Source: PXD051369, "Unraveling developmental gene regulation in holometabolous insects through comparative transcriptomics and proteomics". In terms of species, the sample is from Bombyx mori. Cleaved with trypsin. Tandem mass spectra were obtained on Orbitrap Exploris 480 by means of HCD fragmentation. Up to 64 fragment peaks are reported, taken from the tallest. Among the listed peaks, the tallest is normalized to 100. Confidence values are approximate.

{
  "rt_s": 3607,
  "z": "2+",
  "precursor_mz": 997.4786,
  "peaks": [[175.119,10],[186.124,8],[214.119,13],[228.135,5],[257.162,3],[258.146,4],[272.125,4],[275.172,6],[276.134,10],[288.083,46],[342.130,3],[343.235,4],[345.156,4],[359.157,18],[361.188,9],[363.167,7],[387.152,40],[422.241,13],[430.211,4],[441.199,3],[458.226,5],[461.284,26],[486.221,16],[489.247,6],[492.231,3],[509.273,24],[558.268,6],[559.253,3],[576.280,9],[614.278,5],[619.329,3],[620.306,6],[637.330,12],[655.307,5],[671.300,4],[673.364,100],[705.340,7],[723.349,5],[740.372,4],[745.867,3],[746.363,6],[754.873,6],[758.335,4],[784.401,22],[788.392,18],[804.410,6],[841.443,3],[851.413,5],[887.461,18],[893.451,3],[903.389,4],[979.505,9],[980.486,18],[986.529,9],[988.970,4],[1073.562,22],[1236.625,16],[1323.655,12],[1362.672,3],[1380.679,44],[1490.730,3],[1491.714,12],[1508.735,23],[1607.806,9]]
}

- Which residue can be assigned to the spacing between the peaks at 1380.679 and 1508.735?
  Gap: 128.056 | Match: glutamine (Q) | Residue mass: 128.059

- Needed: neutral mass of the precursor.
  Evaluating 2 × (m/z − 1.00728) gives 1992.943 Da.

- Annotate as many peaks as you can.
  175.119 (y1+ +R); 461.284 (y4+ +GTK); 673.364 (y6+ +PD); 788.392 (y7+ +D); 887.461 (y8+ +V); 986.529 (y9+ +V); 1073.562 (y10+ +S); 1236.625 (y11+ +Y); 1323.655 (y12+ +S); 1380.679 (y13+ +G); 1508.735 (y14+ +Q); 754.873 (y14++); 1607.806 (y15+ +V); 804.410 (y15++); 288.083 (b3+ +DGD); 387.152 (b4+ +V); 486.221 (b5+ +V); 614.278 (b6+ +Q); 671.300 (b7+ +G); 758.335 (b8+ +S); 1362.672 (y13-H2O+); 1490.730 (y14-H2O+); 1491.714 (y14-NH3+); 745.867 (y14-H2O++); 746.363 (y14-NH3++); 903.389 (b9-H2O+); 359.157 (a4+); 458.226 (a5+); 988.970 (precursor-NH3++); 228.135 (internal-VQ); 272.125 (internal-GDV)

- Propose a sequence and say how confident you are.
  DGDVVQGSYSVVDPDGTKR
Confidence in the match: high, 99%

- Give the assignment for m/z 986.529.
  mz=986.529; ion=y9+; description=the last 9 residues (VVDPDGTKR), charge 1+

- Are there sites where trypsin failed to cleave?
  1: after K18.

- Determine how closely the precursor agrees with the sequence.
  Theoretical m/z 997.4767; mass error +1.9 ppm.